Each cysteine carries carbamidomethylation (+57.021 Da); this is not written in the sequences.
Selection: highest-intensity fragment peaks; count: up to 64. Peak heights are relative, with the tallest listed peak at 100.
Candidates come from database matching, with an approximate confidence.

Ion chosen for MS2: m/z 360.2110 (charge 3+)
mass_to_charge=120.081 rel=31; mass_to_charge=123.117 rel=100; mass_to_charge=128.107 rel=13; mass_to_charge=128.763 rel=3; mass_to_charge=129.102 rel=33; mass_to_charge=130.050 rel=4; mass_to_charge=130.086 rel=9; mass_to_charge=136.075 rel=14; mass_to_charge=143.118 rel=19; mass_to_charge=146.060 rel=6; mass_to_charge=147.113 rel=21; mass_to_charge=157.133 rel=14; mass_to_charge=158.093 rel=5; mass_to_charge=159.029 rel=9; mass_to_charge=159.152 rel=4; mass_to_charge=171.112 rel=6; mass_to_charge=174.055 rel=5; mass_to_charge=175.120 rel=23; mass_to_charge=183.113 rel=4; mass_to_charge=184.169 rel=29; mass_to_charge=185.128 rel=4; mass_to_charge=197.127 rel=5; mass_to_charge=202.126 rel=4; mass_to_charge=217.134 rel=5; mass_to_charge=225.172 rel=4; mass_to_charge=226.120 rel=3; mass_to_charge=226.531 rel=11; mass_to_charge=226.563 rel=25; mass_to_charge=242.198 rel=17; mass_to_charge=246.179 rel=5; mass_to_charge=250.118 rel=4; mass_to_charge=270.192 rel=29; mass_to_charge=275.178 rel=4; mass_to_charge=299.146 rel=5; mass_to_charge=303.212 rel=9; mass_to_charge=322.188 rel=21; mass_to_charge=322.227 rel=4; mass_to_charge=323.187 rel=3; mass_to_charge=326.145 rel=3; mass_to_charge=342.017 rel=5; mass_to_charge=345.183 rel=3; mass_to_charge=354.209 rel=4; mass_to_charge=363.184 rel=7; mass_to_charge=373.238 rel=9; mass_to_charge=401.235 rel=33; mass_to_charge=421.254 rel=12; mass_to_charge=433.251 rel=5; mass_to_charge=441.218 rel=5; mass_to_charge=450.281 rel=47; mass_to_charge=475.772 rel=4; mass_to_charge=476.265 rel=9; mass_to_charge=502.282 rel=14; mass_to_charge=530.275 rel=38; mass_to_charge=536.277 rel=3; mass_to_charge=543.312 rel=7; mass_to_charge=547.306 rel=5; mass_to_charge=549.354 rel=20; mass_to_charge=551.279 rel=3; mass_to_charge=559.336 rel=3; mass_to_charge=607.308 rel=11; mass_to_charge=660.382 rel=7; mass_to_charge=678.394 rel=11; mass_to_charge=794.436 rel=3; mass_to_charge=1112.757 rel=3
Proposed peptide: RIMEVFRK (0.99)
Theoretical neutral mass: 1077.6117 Da | Mass error: -0.5 ppm | Explained intensity: 44% | Bond coverage: 6 of 7 | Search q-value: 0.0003 | Taxon: Fervidobacterium pennivorans | Observed mass: 1077.611 Da
Assignments:
mass_to_charge=120.081 rel=31 label=Imm-F; mass_to_charge=123.117 rel=100 label=?; mass_to_charge=128.107 rel=13 label=?; mass_to_charge=128.763 rel=3 label=?; mass_to_charge=129.102 rel=33 label=y1-H2O; mass_to_charge=130.050 rel=4 label=?; mass_to_charge=130.086 rel=9 label=y1-NH3; mass_to_charge=136.075 rel=14 label=?; mass_to_charge=143.118 rel=19 label=?; mass_to_charge=146.060 rel=6 label=?; mass_to_charge=147.113 rel=21 label=y1; mass_to_charge=157.133 rel=14 label=?; mass_to_charge=158.093 rel=5 label=?; mass_to_charge=159.029 rel=9 label=?; mass_to_charge=159.152 rel=4 label=?; mass_to_charge=171.112 rel=6 label=?; mass_to_charge=174.055 rel=5 label=?; mass_to_charge=175.120 rel=23 label=?; mass_to_charge=183.113 rel=4 label=?; mass_to_charge=184.169 rel=29 label=?; mass_to_charge=185.128 rel=4 label=?; mass_to_charge=197.127 rel=5 label=?; mass_to_charge=202.126 rel=4 label=?; mass_to_charge=217.134 rel=5 label=y3-NH3^2; mass_to_charge=225.172 rel=4 label=?; mass_to_charge=226.120 rel=3 label=?; mass_to_charge=226.531 rel=11 label=?; mass_to_charge=226.563 rel=25 label=?; mass_to_charge=242.198 rel=17 label=a2; mass_to_charge=246.179 rel=5 label=?; mass_to_charge=250.118 rel=4 label=?; mass_to_charge=270.192 rel=29 label=b2; mass_to_charge=275.178 rel=4 label=y4^2; mass_to_charge=299.146 rel=5 label=?; mass_to_charge=303.212 rel=9 label=y2; mass_to_charge=322.188 rel=21 label=?; mass_to_charge=322.227 rel=4 label=?; mass_to_charge=323.187 rel=3 label=?; mass_to_charge=326.145 rel=3 label=?; mass_to_charge=342.017 rel=5 label=?; mass_to_charge=345.183 rel=3 label=?; mass_to_charge=354.209 rel=4 label=prec-H2O^3; mass_to_charge=363.184 rel=7 label=?; mass_to_charge=373.238 rel=9 label=a3; mass_to_charge=401.235 rel=33 label=b3; mass_to_charge=421.254 rel=12 label=?; mass_to_charge=433.251 rel=5 label=y3-NH3; mass_to_charge=441.218 rel=5 label=?; mass_to_charge=450.281 rel=47 label=y3; mass_to_charge=475.772 rel=4 label=?; mass_to_charge=476.265 rel=9 label=?; mass_to_charge=502.282 rel=14 label=a4; mass_to_charge=530.275 rel=38 label=b4; mass_to_charge=536.277 rel=3 label=?; mass_to_charge=543.312 rel=7 label=?; mass_to_charge=547.306 rel=5 label=?; mass_to_charge=549.354 rel=20 label=y4; mass_to_charge=551.279 rel=3 label=?; mass_to_charge=559.336 rel=3 label=?; mass_to_charge=607.308 rel=11 label=?; mass_to_charge=660.382 rel=7 label=y5-H2O; mass_to_charge=678.394 rel=11 label=y5; mass_to_charge=794.436 rel=3 label=?; mass_to_charge=1112.757 rel=3 label=?

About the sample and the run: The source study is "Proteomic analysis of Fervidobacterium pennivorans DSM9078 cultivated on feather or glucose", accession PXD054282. Sample origin: Fervidobacterium pennivorans DSM 9078. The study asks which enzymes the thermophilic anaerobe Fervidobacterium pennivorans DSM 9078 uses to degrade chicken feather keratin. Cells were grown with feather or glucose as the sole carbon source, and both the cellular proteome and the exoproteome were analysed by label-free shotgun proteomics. Experimental condition: strain: DSM 9078; genome: CP003260. Proteins were digested with trypsin. Instrument used: Orbitrap Exploris 480.